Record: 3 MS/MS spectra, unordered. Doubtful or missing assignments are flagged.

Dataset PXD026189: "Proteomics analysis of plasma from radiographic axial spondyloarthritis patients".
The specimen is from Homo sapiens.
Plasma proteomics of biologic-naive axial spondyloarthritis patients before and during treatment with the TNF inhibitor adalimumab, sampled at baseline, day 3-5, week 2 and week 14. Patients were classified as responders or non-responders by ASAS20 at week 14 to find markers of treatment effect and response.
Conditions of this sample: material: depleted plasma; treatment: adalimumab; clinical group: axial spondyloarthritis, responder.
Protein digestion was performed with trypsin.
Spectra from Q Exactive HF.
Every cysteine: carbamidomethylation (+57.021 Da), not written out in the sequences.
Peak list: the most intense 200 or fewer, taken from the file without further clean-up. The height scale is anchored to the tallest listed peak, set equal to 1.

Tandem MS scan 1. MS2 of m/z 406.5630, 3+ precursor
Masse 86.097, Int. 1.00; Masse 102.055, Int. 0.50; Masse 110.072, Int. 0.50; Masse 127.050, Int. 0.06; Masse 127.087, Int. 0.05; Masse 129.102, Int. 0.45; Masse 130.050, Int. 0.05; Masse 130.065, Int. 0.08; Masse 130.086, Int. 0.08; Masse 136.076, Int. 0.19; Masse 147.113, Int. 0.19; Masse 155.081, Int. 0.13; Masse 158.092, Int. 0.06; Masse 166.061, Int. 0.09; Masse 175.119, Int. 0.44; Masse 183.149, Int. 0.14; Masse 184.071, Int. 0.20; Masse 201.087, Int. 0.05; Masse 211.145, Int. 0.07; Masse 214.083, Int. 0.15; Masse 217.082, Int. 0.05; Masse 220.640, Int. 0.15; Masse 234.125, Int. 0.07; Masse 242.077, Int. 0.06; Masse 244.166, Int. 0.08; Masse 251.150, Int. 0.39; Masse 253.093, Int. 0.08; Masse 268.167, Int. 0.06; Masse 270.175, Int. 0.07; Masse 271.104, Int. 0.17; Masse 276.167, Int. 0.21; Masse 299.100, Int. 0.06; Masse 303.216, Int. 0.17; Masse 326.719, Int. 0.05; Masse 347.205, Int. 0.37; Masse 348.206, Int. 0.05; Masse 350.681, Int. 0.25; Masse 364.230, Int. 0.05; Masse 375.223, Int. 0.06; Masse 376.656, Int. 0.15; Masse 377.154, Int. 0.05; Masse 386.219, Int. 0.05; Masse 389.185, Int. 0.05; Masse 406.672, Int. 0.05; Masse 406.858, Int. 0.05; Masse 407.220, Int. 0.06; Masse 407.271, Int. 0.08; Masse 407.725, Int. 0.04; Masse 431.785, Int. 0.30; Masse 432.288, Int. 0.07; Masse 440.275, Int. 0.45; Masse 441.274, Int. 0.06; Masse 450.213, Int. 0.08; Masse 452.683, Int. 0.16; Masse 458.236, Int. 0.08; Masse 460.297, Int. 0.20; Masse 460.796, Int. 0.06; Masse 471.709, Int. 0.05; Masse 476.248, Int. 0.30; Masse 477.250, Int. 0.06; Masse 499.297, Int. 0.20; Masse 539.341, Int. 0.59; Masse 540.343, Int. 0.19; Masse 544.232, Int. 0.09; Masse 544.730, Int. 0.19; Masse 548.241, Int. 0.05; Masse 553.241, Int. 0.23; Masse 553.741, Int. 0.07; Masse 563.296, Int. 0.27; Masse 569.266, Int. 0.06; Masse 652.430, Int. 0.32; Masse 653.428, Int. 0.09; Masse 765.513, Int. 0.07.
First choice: GD[Dehydrated]SGGPLIVHKR
Posterior probability: 0.50
Next best: GDS[Dehydrated]GGPLIVHKR, 0.35; something unlisted, 0.15
Positional isomers that this scan does not fully resolve.
Annotated peaks (first sequence): y1 = 175.119; y2 = 303.216; y3 = 440.275; y3^2 = 220.640; y4 = 539.341; y4^2 = 270.175; y5 = 652.430; y5^2 = 326.719; y6 = 765.513; y7^2 = 431.785; y8^2 = 460.297; b3 = 242.077; b4 = 299.100; b10^2 = 458.236; y1-NH3 = 158.092; b7-H2O = 548.241; a2 = 127.050; a3 = 214.083; a4 = 271.104; internal GP-CO = 127.087; internal GP = 155.081; internal PL-CO = 183.149; internal PL = 211.145; internal GPL = 268.167; imm(L/I) = 86.097; imm(H) = 110.072; y7^2 iso1 = 432.288; y3 iso1 = 441.274; y8^2 iso1 = 460.796; y4 iso1 = 540.343; y5 iso1 = 653.428

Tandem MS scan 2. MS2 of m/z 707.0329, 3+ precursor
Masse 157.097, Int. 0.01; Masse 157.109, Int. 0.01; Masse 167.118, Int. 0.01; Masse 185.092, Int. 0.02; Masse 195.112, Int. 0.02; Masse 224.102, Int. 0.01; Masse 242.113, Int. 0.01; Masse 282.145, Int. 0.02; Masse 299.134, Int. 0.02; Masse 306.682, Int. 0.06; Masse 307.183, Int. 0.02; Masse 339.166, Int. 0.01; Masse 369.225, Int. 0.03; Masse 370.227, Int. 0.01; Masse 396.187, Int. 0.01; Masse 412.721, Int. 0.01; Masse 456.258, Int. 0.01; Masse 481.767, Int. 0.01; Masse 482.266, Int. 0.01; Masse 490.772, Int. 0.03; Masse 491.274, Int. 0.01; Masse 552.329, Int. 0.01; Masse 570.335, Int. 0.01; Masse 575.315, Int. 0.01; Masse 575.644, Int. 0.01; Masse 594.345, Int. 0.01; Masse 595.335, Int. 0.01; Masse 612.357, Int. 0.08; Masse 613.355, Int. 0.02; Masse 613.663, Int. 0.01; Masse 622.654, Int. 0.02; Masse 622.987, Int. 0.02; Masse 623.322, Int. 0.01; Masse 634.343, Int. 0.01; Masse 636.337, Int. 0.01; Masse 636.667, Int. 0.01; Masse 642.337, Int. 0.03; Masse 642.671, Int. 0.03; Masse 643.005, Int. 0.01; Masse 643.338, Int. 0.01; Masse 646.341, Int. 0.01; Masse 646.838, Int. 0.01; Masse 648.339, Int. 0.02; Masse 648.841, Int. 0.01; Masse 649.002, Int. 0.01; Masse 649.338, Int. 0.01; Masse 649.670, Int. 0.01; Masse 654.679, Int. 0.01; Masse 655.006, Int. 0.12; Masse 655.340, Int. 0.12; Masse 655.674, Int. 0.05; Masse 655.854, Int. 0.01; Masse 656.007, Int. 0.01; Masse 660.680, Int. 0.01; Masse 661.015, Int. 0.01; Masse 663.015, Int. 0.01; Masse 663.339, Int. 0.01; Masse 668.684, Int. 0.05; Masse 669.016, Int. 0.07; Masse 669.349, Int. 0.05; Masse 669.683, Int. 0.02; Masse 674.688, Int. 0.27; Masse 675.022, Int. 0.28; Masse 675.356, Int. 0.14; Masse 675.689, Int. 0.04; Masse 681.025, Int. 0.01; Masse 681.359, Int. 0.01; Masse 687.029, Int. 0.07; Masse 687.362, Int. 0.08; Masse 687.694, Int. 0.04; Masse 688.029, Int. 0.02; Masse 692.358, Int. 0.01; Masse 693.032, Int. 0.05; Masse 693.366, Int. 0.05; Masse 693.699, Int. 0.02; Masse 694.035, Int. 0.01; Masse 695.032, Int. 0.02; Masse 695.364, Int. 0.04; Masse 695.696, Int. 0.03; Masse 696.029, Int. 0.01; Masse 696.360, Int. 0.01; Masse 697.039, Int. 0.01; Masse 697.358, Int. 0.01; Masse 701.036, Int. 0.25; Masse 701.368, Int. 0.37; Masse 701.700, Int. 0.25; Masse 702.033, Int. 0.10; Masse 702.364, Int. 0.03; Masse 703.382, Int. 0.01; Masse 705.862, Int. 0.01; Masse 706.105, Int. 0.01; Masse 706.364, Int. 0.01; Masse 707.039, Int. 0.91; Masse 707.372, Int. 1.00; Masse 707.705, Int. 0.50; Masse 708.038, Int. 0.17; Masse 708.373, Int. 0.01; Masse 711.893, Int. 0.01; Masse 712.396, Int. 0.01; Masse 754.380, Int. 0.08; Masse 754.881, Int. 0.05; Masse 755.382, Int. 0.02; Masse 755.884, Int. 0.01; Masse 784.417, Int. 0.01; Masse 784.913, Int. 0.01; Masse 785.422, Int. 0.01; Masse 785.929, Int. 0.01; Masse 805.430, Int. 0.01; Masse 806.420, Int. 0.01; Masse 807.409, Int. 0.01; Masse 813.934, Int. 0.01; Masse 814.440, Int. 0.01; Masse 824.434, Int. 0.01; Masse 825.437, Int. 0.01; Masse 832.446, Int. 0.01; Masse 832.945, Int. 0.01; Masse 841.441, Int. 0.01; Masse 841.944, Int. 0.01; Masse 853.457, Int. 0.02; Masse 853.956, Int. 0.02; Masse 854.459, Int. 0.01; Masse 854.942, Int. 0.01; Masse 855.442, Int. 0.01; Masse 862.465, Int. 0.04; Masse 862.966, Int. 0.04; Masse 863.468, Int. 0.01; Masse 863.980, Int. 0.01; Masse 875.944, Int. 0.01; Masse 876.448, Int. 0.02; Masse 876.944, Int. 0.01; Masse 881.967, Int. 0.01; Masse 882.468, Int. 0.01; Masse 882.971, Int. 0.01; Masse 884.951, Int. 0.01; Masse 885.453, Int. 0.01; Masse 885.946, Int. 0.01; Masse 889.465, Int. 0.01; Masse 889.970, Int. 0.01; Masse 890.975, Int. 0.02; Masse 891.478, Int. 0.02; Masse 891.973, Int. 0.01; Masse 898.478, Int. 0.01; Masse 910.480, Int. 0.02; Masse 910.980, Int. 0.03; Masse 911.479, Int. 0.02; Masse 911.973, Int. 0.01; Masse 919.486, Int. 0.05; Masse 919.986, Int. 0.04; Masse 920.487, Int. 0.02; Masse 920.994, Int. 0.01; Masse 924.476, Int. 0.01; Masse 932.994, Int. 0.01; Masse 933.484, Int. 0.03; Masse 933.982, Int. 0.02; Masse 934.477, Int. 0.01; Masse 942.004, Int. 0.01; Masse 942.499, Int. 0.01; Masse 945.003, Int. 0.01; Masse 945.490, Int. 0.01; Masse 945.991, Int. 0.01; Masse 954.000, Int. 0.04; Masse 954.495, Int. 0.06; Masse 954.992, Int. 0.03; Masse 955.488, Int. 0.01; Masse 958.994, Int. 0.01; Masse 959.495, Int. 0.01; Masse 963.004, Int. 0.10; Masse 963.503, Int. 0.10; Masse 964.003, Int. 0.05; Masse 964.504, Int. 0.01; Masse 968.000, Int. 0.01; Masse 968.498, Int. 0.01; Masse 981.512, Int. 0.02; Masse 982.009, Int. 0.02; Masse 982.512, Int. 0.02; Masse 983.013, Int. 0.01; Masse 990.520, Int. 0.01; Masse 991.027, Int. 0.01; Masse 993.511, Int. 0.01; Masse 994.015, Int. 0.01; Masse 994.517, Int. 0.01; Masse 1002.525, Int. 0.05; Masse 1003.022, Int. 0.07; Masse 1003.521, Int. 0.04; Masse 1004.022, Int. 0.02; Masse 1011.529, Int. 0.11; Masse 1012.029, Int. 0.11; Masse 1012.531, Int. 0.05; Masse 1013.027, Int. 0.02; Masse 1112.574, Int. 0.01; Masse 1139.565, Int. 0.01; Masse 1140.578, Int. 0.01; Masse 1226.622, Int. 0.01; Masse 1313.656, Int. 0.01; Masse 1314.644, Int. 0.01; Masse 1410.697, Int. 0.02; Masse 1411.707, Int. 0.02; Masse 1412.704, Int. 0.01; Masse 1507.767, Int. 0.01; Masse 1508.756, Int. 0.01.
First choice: PPSGGPGFLSIERPDSRPPR
Posterior probability: 0.90
Annotated peaks: y3 = 369.225; y5 = 612.357; y5^2 = 306.682; y7 = 824.434; y7^2 = 412.721; y8^2 = 490.772; y12^2 = 711.893; y14^2 = 813.934; y15^2 = 862.465; y16^2 = 890.975; y17^2 = 919.486; y18^2 = 963.004; y18^3 = 642.337; y19^2 = 1011.529; y19^3 = 674.688; b2 = 195.112; b3 = 282.145; b4 = 339.166; b5 = 396.187; b12 = 1139.565; b13^2 = 648.339; b15^2 = 754.380; b17^2 = 875.944; b18^2 = 924.476; y1-H2O = 157.109; y5-H2O = 594.345; y5-NH3 = 595.335; y7-H2O = 806.420; y7-NH3 = 807.409; y8-H2O^2 = 481.767; y11-H2O^2 = 646.341; y11-NH3^2 = 646.838; y12-NH3^2 = 703.382; y14-NH3^2 = 805.430; y15-H2O^2 = 853.457; y15-NH3^2 = 853.956; y16-H2O^2 = 881.967; y16-NH3^2 = 882.468; y17-H2O^2 = 910.480; y17-NH3^2 = 910.980; y18-H2O^2 = 954.000; y18-NH3^2 = 954.495; y19-H2O^2 = 1002.525; y19-NH3^2 = 1003.022; a2 = 167.118; parent-H2O^3 = 701.036; parent-NH3^3 = 701.368; parent^3 = 707.039; internal PS-CO = 157.097; internal PS = 185.092; internal PSG-H2O = 224.102; internal PSG = 242.113; internal PSGG = 299.134; y5^2 iso1 = 307.183; y3 iso1 = 370.227; y8-H2O^2 iso1 = 482.266; y8^2 iso1 = 491.274; y5 iso1 = 613.355; y18^3 iso1 = 642.671; y18^3 iso2 = 643.005; y18^3 iso3 = 643.338; b13^2 iso1 = 648.841; b13^2 iso2 = 649.338; y19^3 iso1 = 675.022; y19^3 iso2 = 675.356; y19^3 iso3 = 675.689; parent-NH3^3 iso1 = 701.700; parent-NH3^3 iso2 = 702.033; parent-NH3^3 iso3 = 702.364; parent^3 iso1 = 707.372; parent^3 iso2 = 707.705; parent^3 iso3 = 708.038; y12^2 iso1 = 712.396; b15^2 iso1 = 754.881; b15^2 iso2 = 755.382; b15^2 iso3 = 755.884; y14^2 iso1 = 814.440; y7 iso1 = 825.437; y15-NH3^2 iso1 = 854.459; y15^2 iso1 = 862.966; y15^2 iso2 = 863.468; b17^2 iso1 = 876.448; b17^2 iso2 = 876.944; y16-NH3^2 iso1 = 882.971; y16^2 iso1 = 891.478; y16^2 iso2 = 891.973; y17-NH3^2 iso1 = 911.479; y17-NH3^2 iso2 = 911.973; y17^2 iso1 = 919.986; y17^2 iso2 = 920.487; y17^2 iso3 = 920.994; y18-NH3^2 iso1 = 954.992; y18-NH3^2 iso2 = 955.488; y18^2 iso1 = 963.503; y18^2 iso2 = 964.003; y18^2 iso3 = 964.504; y19-NH3^2 iso1 = 1003.521; y19-NH3^2 iso2 = 1004.022; y19^2 iso1 = 1012.029; y19^2 iso2 = 1012.531; y19^2 iso3 = 1013.027

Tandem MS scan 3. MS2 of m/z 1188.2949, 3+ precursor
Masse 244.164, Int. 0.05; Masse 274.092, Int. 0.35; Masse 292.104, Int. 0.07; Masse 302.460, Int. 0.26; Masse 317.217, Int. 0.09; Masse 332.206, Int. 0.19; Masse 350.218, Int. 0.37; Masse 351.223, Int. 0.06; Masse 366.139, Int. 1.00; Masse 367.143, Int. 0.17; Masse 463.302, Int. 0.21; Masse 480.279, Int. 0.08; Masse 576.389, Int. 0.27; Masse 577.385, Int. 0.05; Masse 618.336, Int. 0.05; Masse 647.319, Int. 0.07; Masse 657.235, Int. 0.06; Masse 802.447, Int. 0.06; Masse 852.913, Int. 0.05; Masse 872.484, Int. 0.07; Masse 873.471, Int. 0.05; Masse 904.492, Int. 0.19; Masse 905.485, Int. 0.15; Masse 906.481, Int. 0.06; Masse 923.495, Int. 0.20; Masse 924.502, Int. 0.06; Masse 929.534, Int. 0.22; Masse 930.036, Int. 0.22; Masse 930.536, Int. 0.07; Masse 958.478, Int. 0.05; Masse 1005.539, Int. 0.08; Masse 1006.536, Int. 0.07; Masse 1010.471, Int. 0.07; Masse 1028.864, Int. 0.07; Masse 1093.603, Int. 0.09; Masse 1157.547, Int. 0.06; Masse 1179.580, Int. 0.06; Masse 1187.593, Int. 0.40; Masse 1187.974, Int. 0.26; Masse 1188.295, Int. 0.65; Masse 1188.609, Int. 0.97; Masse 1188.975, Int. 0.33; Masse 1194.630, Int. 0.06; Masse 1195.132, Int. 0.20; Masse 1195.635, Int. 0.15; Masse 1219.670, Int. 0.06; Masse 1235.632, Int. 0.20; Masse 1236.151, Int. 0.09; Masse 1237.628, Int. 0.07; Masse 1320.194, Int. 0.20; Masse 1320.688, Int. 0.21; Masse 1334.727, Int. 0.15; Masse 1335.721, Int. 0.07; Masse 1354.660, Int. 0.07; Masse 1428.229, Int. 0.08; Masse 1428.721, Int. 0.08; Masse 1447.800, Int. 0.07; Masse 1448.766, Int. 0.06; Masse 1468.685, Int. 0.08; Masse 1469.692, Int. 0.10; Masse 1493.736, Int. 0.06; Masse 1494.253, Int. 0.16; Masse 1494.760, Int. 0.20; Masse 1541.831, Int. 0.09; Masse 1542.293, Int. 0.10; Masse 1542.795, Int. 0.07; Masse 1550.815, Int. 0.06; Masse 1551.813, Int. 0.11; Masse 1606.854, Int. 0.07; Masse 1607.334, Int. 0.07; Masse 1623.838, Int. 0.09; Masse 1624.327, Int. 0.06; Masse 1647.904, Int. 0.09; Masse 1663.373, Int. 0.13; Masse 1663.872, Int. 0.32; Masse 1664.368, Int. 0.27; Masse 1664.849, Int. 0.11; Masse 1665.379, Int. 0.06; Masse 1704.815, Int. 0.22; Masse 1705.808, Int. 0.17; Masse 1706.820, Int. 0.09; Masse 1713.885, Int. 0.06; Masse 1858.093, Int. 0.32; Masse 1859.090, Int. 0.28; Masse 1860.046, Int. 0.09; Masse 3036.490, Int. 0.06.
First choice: HVIILMTDGLHNMGGDPITVIDEIRDLLYIGK at M+1
Posterior probability: 0.85
Next best: something unlisted, 0.15
Annotated peaks: y3 = 317.217; y4 = 480.279; y11 = 1334.727; y12 = 1447.800; y14 = 1647.904; y16^2 = 929.534; y24^2 = 1320.194; y26^2 = 1428.229; y27^2 = 1493.736; y29^2 = 1606.854; y30^2 = 1663.373; b3 = 350.218; b4 = 463.302; b5 = 576.389; b8 = 923.495; b10 = 1093.603; b16 = 1704.815; b16^2 = 852.913; y15-NH3^2 = 872.484; b3-H2O = 332.206; b3 iso1 = 351.223; b8 iso1 = 924.502; y16^2 iso1 = 930.036; y16^2 iso2 = 930.536; y24^2 iso1 = 1320.688; y11 iso1 = 1335.721; y26^2 iso1 = 1428.721; y30^2 iso1 = 1663.872; y30^2 iso2 = 1664.368; b16 iso1 = 1705.808; b16 iso2 = 1706.820